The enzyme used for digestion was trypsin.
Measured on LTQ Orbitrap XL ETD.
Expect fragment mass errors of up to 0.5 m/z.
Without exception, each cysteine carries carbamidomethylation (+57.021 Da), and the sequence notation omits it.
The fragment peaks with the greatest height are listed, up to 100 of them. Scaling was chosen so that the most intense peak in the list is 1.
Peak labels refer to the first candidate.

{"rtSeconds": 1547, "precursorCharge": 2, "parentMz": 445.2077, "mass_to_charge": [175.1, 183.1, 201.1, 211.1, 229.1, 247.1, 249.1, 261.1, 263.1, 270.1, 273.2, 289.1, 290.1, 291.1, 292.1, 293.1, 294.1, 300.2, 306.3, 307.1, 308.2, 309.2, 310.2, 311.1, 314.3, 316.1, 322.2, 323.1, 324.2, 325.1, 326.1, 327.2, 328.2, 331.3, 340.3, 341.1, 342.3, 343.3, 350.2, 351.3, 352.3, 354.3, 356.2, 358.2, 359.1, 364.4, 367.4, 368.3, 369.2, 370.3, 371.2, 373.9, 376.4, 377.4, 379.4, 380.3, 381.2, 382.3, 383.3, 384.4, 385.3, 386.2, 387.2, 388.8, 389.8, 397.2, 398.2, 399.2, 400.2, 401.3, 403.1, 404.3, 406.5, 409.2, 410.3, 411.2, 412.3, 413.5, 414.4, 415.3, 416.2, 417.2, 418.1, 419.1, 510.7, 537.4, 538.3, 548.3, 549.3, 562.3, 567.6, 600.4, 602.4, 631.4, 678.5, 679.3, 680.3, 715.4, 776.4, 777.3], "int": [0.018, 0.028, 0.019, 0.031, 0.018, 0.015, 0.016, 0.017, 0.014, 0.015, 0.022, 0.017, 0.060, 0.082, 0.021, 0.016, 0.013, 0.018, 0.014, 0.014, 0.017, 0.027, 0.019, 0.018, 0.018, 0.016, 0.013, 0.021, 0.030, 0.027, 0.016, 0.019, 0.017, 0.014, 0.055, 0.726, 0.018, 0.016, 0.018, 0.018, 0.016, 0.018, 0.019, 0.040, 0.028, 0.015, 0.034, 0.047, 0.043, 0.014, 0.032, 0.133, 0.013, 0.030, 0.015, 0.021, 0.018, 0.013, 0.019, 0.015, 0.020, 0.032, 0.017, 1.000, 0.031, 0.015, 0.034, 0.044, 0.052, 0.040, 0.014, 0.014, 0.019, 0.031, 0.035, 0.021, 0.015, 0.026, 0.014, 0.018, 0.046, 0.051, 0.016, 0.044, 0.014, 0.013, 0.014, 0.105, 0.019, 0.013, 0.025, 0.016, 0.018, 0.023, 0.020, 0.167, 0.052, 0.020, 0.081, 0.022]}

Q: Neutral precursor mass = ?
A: 888.401 Da, where the mass equals 2 times (m/z − 1.00728).

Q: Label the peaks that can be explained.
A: y2 +DR at 290.1; y3 +E at 419.1; y4 +E at 548.3; y5 +M at 679.3; y6 +P at 776.4; y6 2+ at 388.8; b2 +LP at 211.1; y2-NH3 at 273.2; b3-H2O at 324.2; a2 at 183.1; y4 isotope at 549.3; y5 isotope at 680.3; y6 isotope at 777.3

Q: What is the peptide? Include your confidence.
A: LPMEEDR
How sure: 0.99
Other contenders: none close